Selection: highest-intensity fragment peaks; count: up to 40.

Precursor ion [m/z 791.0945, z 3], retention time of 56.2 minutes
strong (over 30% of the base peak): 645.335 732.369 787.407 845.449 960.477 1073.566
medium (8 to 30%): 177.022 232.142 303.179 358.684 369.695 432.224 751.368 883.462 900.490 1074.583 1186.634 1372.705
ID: QSAATLTNIVGELLDLSNVEAGR - very strong
Modified residues: none
Calculated monoisotopic mass: 2370.2391 Da
Matched intensity: 85%
Bonds covered: 12 of 22
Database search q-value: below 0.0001
From protein: histidine kinase (C3Y92_19400, A0A4P6HUV4)
Position in protein: 235-257
Order not fixed by the main ion series: Q1-N8, G11-E12, N18-V19, G22-R23
Interpreted peaks: 232.142 [y2], 303.179 [y3], 432.224 [y4], 645.335 [y6], 732.369 [y7], 787.407 [b8], 845.449 [y8], 883.462 [b9-NH3], 900.490 [b9], 960.477 [y9], 1073.566 [y10], 1186.634 [y11], 1372.705 [y13]

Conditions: The sample: material: cells; genotype: wild type; treatment: electron donor: methanol; dose: 20 mM; medium: sulfate basal medium with cobalt and vitamin B12; time: mid-exponential phase. Proteins were subjected to digestion with trypsin. Recorded with HCD fragmentation (instrument: Orbitrap Exploris 480).